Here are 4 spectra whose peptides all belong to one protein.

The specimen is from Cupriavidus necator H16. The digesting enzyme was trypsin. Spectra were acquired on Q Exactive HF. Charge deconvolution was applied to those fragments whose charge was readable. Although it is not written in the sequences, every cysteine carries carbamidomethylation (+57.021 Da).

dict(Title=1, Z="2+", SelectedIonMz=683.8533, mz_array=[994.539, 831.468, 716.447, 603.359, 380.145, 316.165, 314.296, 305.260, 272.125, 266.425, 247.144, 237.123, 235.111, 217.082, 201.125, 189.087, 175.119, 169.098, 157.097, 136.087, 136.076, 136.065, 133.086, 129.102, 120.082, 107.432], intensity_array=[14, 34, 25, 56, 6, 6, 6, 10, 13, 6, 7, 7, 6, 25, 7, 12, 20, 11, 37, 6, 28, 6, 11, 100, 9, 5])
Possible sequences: {"GVDTYDIPAFLR": 0.99}
Identified fragments:
| m/z | ion |
|---|---|
| 175.119 | y(1) |
| 603.359 | y(5) |
| 716.447 | y(6) |
| 831.468 | y(7) |
| 994.539 | y(8) |
| 157.097 | b(2) |
| 272.125 | b(3) |
| 129.102 | a(2) |
| 169.098 | internal PA |
| 189.087 | internal DT-CO |
| 217.082 | internal DT |
| 316.165 | internal PAF |
| 380.145 | internal DTY |
| 120.082 | F immonium |
| 136.076 | Y immonium |

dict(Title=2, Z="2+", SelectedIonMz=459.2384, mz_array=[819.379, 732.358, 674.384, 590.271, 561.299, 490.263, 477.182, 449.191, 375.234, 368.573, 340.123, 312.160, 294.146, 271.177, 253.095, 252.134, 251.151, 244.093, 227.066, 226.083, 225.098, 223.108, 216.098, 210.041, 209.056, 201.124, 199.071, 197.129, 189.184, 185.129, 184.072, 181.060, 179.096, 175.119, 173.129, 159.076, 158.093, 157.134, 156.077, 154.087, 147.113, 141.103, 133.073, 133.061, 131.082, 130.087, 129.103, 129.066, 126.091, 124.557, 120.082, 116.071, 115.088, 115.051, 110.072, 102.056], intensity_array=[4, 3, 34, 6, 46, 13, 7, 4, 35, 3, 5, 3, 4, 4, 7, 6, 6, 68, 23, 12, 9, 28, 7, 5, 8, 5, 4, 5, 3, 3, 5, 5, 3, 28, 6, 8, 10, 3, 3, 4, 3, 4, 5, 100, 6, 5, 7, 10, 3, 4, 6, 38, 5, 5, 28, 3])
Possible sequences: {"DQIADSLR": 0.99}
Identified fragments:
| m/z | ion |
|---|---|
| 175.119 | y(1) |
| 375.234 | y(3) |
| 490.263 | y(4) |
| 561.299 | y(5) |
| 674.384 | y(6) |
| 244.093 | b(2) |
| 158.093 | y(1)-NH3 |
| 271.177 | y(2)-NH3 |
| 226.083 | b(2)-H2O |
| 227.066 | b(2)-NH3 |
| 216.098 | a(2) |
| 157.134 | internal IA-CO |
| 173.129 | internal SL-CO |
| 185.129 | internal IA |
| 201.124 | internal SL |

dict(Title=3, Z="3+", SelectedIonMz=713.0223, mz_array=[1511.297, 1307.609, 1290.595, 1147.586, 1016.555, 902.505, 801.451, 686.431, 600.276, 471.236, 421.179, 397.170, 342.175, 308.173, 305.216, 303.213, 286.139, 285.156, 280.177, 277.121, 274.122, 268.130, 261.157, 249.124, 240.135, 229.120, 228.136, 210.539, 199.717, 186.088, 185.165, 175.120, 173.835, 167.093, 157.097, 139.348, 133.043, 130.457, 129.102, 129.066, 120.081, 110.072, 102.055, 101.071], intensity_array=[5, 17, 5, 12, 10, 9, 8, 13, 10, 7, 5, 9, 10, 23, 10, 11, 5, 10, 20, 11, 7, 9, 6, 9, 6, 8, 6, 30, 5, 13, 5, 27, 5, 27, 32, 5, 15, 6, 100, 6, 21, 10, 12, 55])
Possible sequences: {"GVQGVEFICMNTDAQALKR": 0.99}
Identified fragments:
| m/z | ion |
|---|---|
| 175.120 | y(1) |
| 303.213 | y(2) |
| 686.431 | y(6) |
| 801.451 | y(7) |
| 902.505 | y(8) |
| 1016.555 | y(9) |
| 1147.586 | y(10) |
| 1307.609 | y(11) |
| 157.097 | b(2) |
| 285.156 | b(3) |
| 342.175 | b(4) |
| 1290.595 | y(11)-NH3 |
| 268.130 | b(3)-NH3 |
| 129.102 | a(2) |
| 186.088 | internal QG |
| 228.136 | internal VQ |
| 229.120 | internal VE |
| 274.122 | internal IC |
| 286.139 | internal GVE |
| 101.071 | Q immonium |
| 102.055 | E immonium |
| 120.081 | F immonium |
| 133.043 | C(cam) immonium |

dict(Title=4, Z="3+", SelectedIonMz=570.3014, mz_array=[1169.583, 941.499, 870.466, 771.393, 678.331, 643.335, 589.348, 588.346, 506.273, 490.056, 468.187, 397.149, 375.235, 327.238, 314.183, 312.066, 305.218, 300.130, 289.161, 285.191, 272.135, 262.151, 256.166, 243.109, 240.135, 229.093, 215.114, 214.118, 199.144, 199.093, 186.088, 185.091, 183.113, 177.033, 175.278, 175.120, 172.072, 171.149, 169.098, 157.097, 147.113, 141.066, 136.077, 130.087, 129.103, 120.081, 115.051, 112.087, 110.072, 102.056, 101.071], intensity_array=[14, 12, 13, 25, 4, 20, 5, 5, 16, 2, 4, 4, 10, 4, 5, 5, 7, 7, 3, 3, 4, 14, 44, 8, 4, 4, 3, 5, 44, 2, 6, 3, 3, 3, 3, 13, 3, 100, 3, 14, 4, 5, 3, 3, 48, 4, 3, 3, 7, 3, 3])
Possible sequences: {"VVGVGGAGGNAVQHMISR": 0.99}
Identified fragments:
| m/z | ion |
|---|---|
| 175.120 | y(1) |
| 262.151 | y(2) |
| 375.235 | y(3) |
| 506.273 | y(4) |
| 643.335 | y(5) |
| 771.393 | y(6) |
| 870.466 | y(7) |
| 941.499 | y(8) |
| 1169.583 | y(11) |
| 199.144 | b(2) |
| 256.166 | b(3) |
| 171.149 | a(2) |
| 115.051 | internal GG |
| 129.103 | internal VG-CO |
| 157.097 | internal VG |
| 172.072 | internal GN |
| 186.088 | internal NA |
| 214.118 | internal GVG |
| 229.093 | internal GGN |
| 243.109 | internal GNA |
| 300.130 | internal AGGN |
| 101.071 | Q immonium |
| 110.072 | H immonium |
| 112.087 | R-NH3 immonium |

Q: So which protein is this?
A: Cell division protein FtsZ (ftsZ, Q0K6M9).

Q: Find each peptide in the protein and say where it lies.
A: VVGVGGAGGNAVQHMISR (18-35), GVQGVEFICMNTDAQALKR (36-54), DQIADSLR (86-93), GVDTYDIPAFLR (382-393).

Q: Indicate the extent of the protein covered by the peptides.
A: Coverage 14% (57/397 residues).